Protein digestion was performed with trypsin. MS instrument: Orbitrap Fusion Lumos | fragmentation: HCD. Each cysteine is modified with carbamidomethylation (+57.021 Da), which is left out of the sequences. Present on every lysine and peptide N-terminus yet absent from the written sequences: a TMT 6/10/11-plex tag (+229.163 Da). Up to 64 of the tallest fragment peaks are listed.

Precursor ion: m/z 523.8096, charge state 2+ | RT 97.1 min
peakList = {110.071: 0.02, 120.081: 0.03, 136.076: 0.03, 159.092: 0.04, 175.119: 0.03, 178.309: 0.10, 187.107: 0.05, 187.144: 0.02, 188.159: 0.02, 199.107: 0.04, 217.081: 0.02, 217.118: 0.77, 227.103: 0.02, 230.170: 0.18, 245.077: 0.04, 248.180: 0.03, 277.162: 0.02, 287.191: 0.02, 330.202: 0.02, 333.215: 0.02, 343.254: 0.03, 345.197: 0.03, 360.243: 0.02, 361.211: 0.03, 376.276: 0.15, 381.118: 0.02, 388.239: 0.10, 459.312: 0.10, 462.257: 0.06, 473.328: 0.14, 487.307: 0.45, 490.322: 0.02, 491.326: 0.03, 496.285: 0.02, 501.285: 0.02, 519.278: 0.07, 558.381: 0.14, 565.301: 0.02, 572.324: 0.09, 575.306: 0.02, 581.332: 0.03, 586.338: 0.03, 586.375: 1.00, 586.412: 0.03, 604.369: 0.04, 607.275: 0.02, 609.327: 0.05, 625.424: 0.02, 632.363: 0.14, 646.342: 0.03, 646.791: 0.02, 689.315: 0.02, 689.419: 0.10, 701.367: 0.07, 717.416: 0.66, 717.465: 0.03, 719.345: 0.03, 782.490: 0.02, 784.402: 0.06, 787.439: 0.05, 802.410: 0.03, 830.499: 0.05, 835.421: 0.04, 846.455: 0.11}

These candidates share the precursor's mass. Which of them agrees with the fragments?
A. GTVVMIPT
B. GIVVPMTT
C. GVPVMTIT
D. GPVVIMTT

Final answer: A, GTVVMIPT. b and y ions with a match: 8 for A, 1 for B, 1 for C and 1 for D.

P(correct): 98%
Peak assignments: 199.11 is y2-18, 217.12 is y2, 230.17 is whole tag, 287.19 is b1, 330.20 is y3, 360.24 is a2, 388.24 is b2, 459.31 is a3, 487.31 is b3, 558.38 is a4, 586.38 is b4, 689.42 is a5, 717.42 is b5, 830.50 is b6